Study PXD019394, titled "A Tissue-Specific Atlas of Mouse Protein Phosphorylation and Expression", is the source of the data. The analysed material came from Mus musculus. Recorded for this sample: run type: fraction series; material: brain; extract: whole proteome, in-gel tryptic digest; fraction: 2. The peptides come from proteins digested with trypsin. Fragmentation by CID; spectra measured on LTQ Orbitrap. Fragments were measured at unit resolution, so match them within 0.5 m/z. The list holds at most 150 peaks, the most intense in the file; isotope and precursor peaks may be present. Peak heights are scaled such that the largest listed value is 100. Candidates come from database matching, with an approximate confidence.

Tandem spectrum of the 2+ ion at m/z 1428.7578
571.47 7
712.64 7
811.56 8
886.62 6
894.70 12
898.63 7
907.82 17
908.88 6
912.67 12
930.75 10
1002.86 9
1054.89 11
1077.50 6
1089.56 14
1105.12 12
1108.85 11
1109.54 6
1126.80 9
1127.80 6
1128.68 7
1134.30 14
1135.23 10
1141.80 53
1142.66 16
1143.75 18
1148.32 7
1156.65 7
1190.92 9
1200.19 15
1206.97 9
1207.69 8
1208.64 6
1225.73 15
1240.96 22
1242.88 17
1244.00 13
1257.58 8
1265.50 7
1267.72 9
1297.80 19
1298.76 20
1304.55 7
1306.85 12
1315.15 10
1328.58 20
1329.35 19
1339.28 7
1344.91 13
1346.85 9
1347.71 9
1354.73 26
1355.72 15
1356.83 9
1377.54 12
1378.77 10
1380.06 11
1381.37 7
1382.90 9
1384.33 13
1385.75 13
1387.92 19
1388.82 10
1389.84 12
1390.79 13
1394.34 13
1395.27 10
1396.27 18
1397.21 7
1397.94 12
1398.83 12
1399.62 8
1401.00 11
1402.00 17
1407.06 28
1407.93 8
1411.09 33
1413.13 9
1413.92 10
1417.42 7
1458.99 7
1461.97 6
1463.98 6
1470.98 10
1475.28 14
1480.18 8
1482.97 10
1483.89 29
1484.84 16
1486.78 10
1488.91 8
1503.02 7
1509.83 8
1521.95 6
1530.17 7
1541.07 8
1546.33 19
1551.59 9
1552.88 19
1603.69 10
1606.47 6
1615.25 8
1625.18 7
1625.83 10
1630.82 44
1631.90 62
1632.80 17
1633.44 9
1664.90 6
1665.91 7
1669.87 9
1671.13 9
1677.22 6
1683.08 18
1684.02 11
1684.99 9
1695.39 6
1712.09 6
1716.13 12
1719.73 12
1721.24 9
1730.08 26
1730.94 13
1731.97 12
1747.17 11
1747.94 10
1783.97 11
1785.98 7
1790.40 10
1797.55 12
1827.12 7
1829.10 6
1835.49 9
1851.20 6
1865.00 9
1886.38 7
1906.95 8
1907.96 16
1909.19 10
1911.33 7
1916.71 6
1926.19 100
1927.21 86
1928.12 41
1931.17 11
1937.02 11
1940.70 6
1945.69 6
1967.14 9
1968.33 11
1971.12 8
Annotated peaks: 907.82 = y8 | 1054.89 = y9 | 1141.80 = y10 | 1240.96 = y11 | 1631.90 = y14 | 1927.21 = y17 | 930.75 = b9 | 1126.80 = b11 | 1225.73 = b12 | 1716.13 = b16 | 811.56 = b8-H2O | 912.67 = b9-H2O | 1207.69 = b12-H2O | 1483.89 = b14-H2O | 1785.98 = b17-NH3 | 1143.75 = y20++ or b21++ | 908.88 = y8 iso1 | 1127.80 = b11 iso1 | 1142.66 = y10 iso1 | 1208.64 = b12-H2O iso1 | 1632.80 = y14 iso1 | 1928.12 = y17 iso1
Call: SLGLSLEETPVVFEN[+0.9840]VSFHQATILPK
Match probability: 0.85
Alternative assignments: none
PTMs: deamidation on N15; Theoretical neutral mass: 2855.4957 Da; Error: +1.9 ppm; Intensity explained: 24%; Cleavages seen: 7 of 25; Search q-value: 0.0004; Taxon: Mus musculus; Measured neutral mass: 2855.501 Da; Order not shown by the fragments: S1-T9, P10-V11, F13-N15, H19-K26